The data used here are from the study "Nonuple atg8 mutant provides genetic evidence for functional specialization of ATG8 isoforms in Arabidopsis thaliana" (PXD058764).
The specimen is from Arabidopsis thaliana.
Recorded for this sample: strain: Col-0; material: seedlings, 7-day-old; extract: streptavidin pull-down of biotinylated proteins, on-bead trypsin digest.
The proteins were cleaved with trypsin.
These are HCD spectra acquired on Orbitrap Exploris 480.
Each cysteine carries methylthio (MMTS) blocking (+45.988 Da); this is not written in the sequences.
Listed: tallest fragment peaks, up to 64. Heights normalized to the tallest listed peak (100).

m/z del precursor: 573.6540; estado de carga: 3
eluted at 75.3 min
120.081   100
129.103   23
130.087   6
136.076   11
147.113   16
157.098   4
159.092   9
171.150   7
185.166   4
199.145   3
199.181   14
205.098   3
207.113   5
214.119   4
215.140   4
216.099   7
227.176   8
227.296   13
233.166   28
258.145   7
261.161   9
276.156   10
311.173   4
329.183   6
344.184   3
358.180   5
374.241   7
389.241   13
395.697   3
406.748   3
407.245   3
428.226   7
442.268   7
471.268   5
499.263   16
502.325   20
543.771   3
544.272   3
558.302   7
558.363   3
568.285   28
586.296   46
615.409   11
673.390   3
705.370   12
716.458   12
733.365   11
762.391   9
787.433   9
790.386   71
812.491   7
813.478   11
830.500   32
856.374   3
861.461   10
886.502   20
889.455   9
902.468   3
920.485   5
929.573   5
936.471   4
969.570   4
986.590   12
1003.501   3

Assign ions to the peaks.
y1 = 147.11; y2 = 276.16; y3 = 389.24; y4 = 502.33; y5 = 615.41; y6 = 716.46; y7 = 830.50; y8 = 929.57; y9 = 986.59; b4 = 428.23; b5 = 499.26; b6 = 586.30; b7 = 733.37; b8 = 790.39; b8++ = 395.70; b9 = 889.46; b10 = 1003.50; y1-H2O = 129.10; y1-NH3 = 130.09; y2-H2O = 258.15; y7-H2O = 812.49; y7-NH3 = 813.48; y7-H2O++ = 406.75; y7-NH3++ = 407.25; y9-NH3 = 969.57; b6-H2O = 568.29; b7-H2O++ = 358.18; b11-H2O++ = 543.77; a5 = 471.27; a6 = 558.30; a7 = 705.37; a8 = 762.39; a9 = 861.46; internal GV = 157.10; internal IL-CO = 199.18; internal FG = 205.10; internal VN = 214.12; internal TI = 215.14; internal NT = 216.10; internal IL = 227.18; internal NTI-H2O = 311.17; internal NTI = 329.18; internal NTIL = 442.27; immonium F = 120.08; b11-H2O++ isotope = 544.27

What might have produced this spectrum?
REAAASFGVNTILLEK
Confidence in the match: 99%
Not ruled out: n/a

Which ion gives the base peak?
At m/z 120.081: immonium F, corresponding to the immonium ion of phenylalanine.

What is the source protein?
Methylcrotonoyl-CoA carboxylase subunit alpha, mitochondrial (MCCA, Q42523), residues 222 to 237 (not unique: other genes encoding it, 2).